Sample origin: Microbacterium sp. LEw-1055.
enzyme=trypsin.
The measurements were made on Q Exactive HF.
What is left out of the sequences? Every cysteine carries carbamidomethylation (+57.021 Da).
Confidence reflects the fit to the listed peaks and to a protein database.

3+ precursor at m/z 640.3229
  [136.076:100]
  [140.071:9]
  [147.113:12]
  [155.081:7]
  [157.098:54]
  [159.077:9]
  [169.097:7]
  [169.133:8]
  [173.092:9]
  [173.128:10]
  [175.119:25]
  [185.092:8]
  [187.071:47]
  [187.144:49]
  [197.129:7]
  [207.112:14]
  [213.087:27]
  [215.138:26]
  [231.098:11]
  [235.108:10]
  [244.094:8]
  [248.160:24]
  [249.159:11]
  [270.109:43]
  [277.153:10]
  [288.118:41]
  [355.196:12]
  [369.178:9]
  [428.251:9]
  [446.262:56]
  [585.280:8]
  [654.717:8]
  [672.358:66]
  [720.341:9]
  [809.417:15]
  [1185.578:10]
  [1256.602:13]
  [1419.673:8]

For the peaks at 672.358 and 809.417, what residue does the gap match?
Subtraction gives 137.059, which matches the residue mass of histidine (H) (137.059).

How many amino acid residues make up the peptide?
17 amino acid residues.

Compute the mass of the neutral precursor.
1917.947 Da. Working: subtract the proton mass 1.00728 from the m/z, then multiply by 3.

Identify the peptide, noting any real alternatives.
VGETLYATQFHPEPTTK (99%)

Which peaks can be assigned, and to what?
136.08 → imm(Y)
147.11 → y1
155.08 → AT-H2O internal
157.10 → b2
159.08 → GE-CO internal
173.09 → AT internal
187.07 → GE internal
187.14 → TL-CO internal
197.13 → TL-H2O internal
207.11 → YA-CO internal
213.09 → ET-H2O internal
215.14 → TL internal
231.10 → ET internal
235.11 → YA internal
248.16 → y2
249.16 → LY-CO internal
270.11 → GET-H2O internal
277.15 → LY internal
288.12 → GET internal
369.18 → b4-H2O
428.25 → y4-H2O
446.26 → y4
672.36 → y6
809.42 → y7
1185.58 → y10
1419.67 → y12